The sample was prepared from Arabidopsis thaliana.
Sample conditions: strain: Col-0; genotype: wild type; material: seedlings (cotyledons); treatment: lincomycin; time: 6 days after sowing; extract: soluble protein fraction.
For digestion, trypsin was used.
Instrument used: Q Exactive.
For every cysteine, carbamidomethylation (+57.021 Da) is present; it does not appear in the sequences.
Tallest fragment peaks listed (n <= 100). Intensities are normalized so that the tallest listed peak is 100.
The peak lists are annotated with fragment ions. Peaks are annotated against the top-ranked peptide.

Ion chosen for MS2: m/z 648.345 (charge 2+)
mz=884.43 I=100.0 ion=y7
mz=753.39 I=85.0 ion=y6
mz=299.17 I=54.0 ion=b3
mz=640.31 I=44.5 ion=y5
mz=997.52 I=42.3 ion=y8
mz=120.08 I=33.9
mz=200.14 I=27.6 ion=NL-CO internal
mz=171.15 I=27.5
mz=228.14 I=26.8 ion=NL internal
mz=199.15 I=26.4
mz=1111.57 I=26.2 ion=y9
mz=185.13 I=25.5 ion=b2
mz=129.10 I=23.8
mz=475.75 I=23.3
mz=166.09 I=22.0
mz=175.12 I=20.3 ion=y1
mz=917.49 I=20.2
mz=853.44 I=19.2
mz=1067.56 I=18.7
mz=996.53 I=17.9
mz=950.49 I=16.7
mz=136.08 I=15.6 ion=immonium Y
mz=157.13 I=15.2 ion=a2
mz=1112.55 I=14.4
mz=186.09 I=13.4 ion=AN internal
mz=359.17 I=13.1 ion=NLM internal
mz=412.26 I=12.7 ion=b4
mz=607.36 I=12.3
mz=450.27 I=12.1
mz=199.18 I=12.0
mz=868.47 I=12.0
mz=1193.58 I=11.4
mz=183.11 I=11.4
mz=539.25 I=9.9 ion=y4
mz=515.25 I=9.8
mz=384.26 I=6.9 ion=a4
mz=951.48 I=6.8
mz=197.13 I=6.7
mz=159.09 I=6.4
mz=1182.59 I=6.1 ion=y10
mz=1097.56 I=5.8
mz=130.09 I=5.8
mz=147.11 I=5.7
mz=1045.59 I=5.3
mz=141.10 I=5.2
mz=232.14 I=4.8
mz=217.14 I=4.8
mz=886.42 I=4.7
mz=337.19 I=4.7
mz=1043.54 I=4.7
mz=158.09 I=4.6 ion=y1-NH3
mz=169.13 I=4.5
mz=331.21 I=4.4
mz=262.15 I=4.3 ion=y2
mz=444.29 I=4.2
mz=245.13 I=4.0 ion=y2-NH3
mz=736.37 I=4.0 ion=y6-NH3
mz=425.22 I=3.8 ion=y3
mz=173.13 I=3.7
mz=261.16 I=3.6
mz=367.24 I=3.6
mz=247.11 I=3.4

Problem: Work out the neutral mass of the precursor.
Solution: By the relation M = (m/z − 1.00728) × 2, M is 1294.675 Da.

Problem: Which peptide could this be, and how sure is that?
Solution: {"LANLMLTNYSR": "near certain, 99%"}

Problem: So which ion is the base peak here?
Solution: For m/z 884.43, the assignment is y7: the last 7 residues (MLTNYSR), charge 1+.

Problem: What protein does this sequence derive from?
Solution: HSR201 like protein (At4g15390, Q0WLD8), residues 361 to 371; number of other genes with the same peptide: 2.